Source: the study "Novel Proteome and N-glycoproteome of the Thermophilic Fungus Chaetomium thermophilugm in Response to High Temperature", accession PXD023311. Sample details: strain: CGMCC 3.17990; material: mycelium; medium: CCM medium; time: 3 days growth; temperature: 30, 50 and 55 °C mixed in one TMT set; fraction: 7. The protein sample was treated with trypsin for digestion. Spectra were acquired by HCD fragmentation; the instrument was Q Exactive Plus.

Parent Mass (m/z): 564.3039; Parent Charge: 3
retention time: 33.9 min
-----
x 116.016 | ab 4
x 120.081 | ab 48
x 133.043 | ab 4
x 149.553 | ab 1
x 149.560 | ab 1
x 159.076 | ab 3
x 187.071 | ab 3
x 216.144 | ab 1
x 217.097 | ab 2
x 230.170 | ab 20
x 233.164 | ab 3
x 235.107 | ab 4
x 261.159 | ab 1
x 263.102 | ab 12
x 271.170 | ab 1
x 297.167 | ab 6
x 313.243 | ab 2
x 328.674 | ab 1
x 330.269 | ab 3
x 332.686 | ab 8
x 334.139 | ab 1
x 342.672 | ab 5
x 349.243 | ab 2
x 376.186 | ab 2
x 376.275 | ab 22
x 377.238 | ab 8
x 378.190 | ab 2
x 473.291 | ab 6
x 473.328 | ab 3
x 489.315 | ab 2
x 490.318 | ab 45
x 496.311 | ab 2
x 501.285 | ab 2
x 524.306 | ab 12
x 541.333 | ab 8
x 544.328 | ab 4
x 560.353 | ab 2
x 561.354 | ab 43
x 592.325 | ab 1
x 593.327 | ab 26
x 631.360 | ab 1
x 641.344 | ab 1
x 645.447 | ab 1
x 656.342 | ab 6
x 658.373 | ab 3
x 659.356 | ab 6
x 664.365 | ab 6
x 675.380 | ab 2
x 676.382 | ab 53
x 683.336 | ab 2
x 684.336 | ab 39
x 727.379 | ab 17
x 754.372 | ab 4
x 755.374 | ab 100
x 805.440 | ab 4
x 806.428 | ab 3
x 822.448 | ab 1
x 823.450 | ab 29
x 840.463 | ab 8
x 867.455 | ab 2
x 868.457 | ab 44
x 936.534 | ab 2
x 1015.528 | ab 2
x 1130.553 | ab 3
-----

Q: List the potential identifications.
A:
1. (tmt)-FFC(cam)ALFDANK(tmt) | very strong, 99%

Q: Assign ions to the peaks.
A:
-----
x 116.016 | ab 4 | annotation ?
x 120.081 | ab 48 | annotation immonium F
x 133.043 | ab 4 | annotation immonium C(cam)
x 149.553 | ab 1 | annotation ?
x 149.560 | ab 1 | annotation ?
x 159.076 | ab 3 | annotation int(DA-CO)
x 187.071 | ab 3 | annotation int(DA)
x 216.144 | ab 1 | annotation ?
x 217.097 | ab 2 | annotation ?
x 230.170 | ab 20 | annotation cleaved tag
x 233.164 | ab 3 | annotation int(LF-CO)
x 235.107 | ab 4 | annotation int(FD-CO)
x 261.159 | ab 1 | annotation int(LF)
x 263.102 | ab 12 | annotation int(FD)
x 271.170 | ab 1 | annotation ?
x 297.167 | ab 6 | annotation ?
x 313.243 | ab 2 | annotation ?
x 328.674 | ab 1 | annotation ?
x 330.269 | ab 3 | annotation ?
x 332.686 | ab 8 | annotation ?
x 334.139 | ab 1 | annotation int(FDA)
x 342.672 | ab 5 | annotation ?
x 349.243 | ab 2 | annotation a1+
x 376.186 | ab 2 | annotation int(LFD)
x 376.275 | ab 22 | annotation y1+
x 377.238 | ab 8 | annotation b1+
x 378.190 | ab 2 | annotation ?
x 473.291 | ab 6 | annotation y2-NH3+
x 473.328 | ab 3 | annotation ?
x 489.315 | ab 2 | annotation ?
x 490.318 | ab 45 | annotation y2+
x 496.311 | ab 2 | annotation a2+
x 501.285 | ab 2 | annotation ?
x 524.306 | ab 12 | annotation b2+
x 541.333 | ab 8 | annotation ?
x 544.328 | ab 4 | annotation y3-NH3+
x 560.353 | ab 2 | annotation ?
x 561.354 | ab 43 | annotation y3+
x 592.325 | ab 1 | annotation ?
x 593.327 | ab 26 | annotation ?
x 631.360 | ab 1 | annotation ?
x 641.344 | ab 1 | annotation ?
x 645.447 | ab 1 | annotation ?
x 656.342 | ab 6 | annotation a3+
x 658.373 | ab 3 | annotation y4-H2O+
x 659.356 | ab 6 | annotation y4-NH3+
x 664.365 | ab 6 | annotation ?
x 675.380 | ab 2 | annotation ?
x 676.382 | ab 53 | annotation y4+
x 683.336 | ab 2 | annotation ?
x 684.336 | ab 39 | annotation b3+
x 727.379 | ab 17 | annotation a4+
x 754.372 | ab 4 | annotation ?
x 755.374 | ab 100 | annotation b4+
x 805.440 | ab 4 | annotation y5-H2O+
x 806.428 | ab 3 | annotation y5-NH3+
x 822.448 | ab 1 | annotation ?
x 823.450 | ab 29 | annotation y5+
x 840.463 | ab 8 | annotation a5+
x 867.455 | ab 2 | annotation ?
x 868.457 | ab 44 | annotation b5+
x 936.534 | ab 2 | annotation y6+
x 1015.528 | ab 2 | annotation b6+
x 1130.553 | ab 3 | annotation b7+
-----